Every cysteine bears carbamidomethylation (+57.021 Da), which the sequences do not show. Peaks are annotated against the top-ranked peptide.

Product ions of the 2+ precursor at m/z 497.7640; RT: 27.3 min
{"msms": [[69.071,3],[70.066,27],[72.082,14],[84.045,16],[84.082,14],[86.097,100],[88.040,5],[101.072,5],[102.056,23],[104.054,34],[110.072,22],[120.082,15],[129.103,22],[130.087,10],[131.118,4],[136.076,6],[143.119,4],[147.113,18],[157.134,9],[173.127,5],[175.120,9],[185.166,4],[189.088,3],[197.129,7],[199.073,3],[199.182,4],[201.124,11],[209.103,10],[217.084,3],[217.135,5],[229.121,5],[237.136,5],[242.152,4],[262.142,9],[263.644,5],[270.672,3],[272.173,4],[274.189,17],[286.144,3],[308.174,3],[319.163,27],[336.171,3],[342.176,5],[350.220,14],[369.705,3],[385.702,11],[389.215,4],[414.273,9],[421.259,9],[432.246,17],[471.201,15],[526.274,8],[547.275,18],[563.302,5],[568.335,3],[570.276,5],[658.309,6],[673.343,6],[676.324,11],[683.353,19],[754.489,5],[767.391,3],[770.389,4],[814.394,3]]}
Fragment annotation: 70.07 [imm(P)] | 72.08 [imm(V)] | 84.05 [a1] | 86.10 [imm(L/I)] | 88.04 [imm(D)] | 101.07 [imm(Q)] | 110.07 [imm(H)] | 120.08 [imm(F)] | 175.12 [y1] | 197.13 [a2] | 263.64 [y4(2+)] | 274.19 [y2] | 385.70 [y6(2+)] | 389.22 [y3] | 526.27 [y4] | 673.34 [y5] | 770.39 [y6]
Peptide call: (pyro)-QIPFHDVR
Confidence: near certain
Modified residues: cyclisation to pyroglutamate on the N-terminus
Formula: C46H67N13O12
Monoisotopic mass: 993.5032 Da
Error: +10.3 ppm
Explained intensity: 40%
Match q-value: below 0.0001
Protein match: Fragile X messenger ribonucleoprotein 1 (FMR1, Q06787)
Protein's organism: Homo sapiens
Neutral mass: 993.513 Da
Residues whose order the peaks leave open: Q1-I2
Probably mixed in: IVHAFDMEDLGDK (3+, m/z 497.24): 147.11 [y1] | 262.14 [y2] | 319.16 [y3] | 350.22 [b3] | 421.26 [b4] | 432.25 [y4] | 547.28 [y5] | 683.35 [b6] | 814.39 [b7]

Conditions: The sample is from Homo sapiens. Cleavage enzyme: trypsin. Spectra from Q Exactive HF, fragmentation method HCD.